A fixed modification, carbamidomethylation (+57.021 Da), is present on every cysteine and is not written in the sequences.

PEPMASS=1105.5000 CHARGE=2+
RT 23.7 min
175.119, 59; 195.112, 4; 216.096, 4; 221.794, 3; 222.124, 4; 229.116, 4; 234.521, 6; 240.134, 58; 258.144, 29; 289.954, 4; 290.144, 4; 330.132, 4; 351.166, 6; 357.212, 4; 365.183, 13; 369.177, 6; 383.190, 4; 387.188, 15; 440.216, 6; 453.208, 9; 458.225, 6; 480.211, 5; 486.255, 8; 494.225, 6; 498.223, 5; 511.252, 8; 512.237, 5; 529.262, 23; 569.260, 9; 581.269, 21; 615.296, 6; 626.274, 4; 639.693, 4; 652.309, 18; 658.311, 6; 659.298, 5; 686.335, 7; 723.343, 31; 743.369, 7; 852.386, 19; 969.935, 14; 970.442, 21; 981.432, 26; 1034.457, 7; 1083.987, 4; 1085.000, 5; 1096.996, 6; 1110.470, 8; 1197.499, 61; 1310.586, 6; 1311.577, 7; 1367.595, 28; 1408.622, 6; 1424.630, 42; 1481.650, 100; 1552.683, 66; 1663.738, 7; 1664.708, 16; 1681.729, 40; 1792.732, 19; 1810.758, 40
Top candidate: (carb)-VEKEEAGGGISEEEAAQYDR [very strong]
Modifications: carbamylation on the N-terminus | Elemental formula: C90H140N26O39 | Calculated monoisotopic mass: 2208.9771 Da | Precursor mass error: +3.8 ppm | Protein: SUMO-activating enzyme subunit 1 (SAE1, Q9UBE0) | Position in protein: 2-21 | Taxon: Homo sapiens | Residues the ladder does not order: none
Identified fragments:
| m/z | ion |
|---|---|
| 175.119 | y(1) |
| 290.144 | y(2) |
| 453.208 | y(3) |
| 581.269 | y(4) |
| 652.309 | y(5) |
| 723.343 | y(6) |
| 852.386 | y(7) |
| 981.432 | y(8) |
| 1110.470 | y(9) |
| 1197.499 | y(10) |
| 1310.586 | y(11) |
| 1367.595 | y(12) |
| 1424.630 | y(13) |
| 1481.650 | y(14) |
| 1552.683 | y(15) |
| 1681.729 | y(16) |
| 1810.758 | y(17) |
| 969.935 | y(18)²⁺ |
| 1034.457 | y(19)²⁺ |
| 529.262 | b(4) |
| 658.311 | b(5) |
| 1663.738 | y(16)-H2O |
| 1664.708 | y(16)-NH3 |
| 383.190 | b(3)-NH3 |
| 511.252 | b(4)-H2O |
| 512.237 | b(4)-NH3 |
| 1096.996 | parent-NH3²⁺ |
| 240.134 | int(EK-H2O) |
| 258.144 | int(EK) |
| 330.132 | int(EEA) |
| 369.177 | int(EKE-H2O) |
| 387.188 | int(EKE) |
| 458.225 | int(KEEA) |
| 970.442 | y(18)²⁺+i |

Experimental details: The sample is from Homo sapiens. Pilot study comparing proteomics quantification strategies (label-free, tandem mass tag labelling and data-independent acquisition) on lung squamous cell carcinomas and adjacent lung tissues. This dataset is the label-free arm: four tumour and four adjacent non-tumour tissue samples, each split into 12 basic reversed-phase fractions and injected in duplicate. Recorded for this sample: material: lung tissue; clinical group: lung squamous cell carcinoma tumor; method: label-free LC-MS/MS, Q Exactive, basic reversed-phase fractionation; fraction: bRPLC fraction 07. Digestion: trypsin. The technique used to fragment the peptides was HCD.